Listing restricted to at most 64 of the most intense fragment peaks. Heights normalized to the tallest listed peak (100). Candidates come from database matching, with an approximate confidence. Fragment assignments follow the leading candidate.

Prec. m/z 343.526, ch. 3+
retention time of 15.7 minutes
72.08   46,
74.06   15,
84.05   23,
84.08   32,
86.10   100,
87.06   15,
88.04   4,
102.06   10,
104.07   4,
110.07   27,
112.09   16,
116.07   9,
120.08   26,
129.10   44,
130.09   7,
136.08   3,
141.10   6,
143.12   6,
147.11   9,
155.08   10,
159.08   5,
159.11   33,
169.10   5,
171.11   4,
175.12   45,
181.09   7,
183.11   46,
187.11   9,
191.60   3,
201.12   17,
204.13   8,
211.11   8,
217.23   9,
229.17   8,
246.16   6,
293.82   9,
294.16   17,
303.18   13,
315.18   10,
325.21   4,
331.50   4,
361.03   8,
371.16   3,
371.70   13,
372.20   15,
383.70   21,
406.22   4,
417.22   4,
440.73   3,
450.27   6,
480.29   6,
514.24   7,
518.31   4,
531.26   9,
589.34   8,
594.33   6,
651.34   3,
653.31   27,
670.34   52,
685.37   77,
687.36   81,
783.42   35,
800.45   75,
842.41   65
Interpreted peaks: y1 (175.12), y2 (246.16), y3 (303.18), y4 (417.22), y5 (531.26), y6 (687.36), y7 (800.45), y8²⁺ (450.27), b7 (783.42), y5-NH3 (514.24), y6-NH3 (670.34), b2-H2O (211.11), b4-H2O (480.29), b5-H2O (594.33), b7-NH3²⁺ (383.70), a1 (102.06), a2 (201.12), immonium V (72.08), immonium E-H2O (84.05), immonium L/I (86.10), immonium N (87.06), immonium R-NH3 (112.09)
Rank 1: EVIRNNGAR
Conf.: almost certain, 99%
Also possible: none close
Explained intensity: 50%
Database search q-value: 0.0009
Protein match: Bromodomain adjacent to zinc finger domain protein 1A (BAZ1A, Q9NRL2)
Taxon: Homo sapiens
Order not shown by the fragments: none

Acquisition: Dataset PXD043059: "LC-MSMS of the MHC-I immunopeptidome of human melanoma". The sample material stems from Homo sapiens. Recorded for this sample: extract: MHC class I immunoprecipitated peptides. Prep note: protease digestion skipped. The instrument in this experiment was orbitrap.